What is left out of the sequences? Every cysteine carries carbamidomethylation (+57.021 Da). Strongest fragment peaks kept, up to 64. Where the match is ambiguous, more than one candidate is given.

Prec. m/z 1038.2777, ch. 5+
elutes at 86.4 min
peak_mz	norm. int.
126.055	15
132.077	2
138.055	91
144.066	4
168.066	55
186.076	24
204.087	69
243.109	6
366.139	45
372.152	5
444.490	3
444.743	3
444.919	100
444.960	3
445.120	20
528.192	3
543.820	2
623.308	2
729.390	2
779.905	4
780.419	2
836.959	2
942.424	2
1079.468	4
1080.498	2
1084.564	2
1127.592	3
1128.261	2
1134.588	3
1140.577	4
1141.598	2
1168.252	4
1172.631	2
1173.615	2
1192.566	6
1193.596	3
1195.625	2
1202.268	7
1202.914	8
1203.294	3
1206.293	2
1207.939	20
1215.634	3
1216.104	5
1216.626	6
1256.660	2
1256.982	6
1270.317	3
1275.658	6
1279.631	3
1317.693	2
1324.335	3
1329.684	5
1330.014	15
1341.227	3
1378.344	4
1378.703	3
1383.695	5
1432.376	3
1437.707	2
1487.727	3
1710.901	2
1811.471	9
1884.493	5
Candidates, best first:
- NQELEDNVHISPNGSIITIVGTRPSNHGTYR, glycosylated (about 1769 Da of glycan, composition uncertain), probable, 90%
What each peak is: y11 2+ = 623.308, y13 2+ = 729.390, y14 2+ = 779.905, b2 = 243.109, b3 = 372.152, b8 = 942.424, b9 = 1079.468, b10 = 1192.566, ox HexNAc fragment = 138.055, ox HexNAc fragment = 144.066, ox HexNAc-2H2O = 168.066, ox HexNAc-H2O = 186.076, ox HexNAc = 204.087, ox HexHexNAc = 366.139, ox Hex2HexNAc = 528.192, Y1 3+ = 1207.939, Y2+Fuc 3+ = 1324.335, Y5 3+ = 1437.707

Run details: The sample comes from Homo sapiens. Digest: trypsin. Instrument = LTQ; fragmentation = HCD.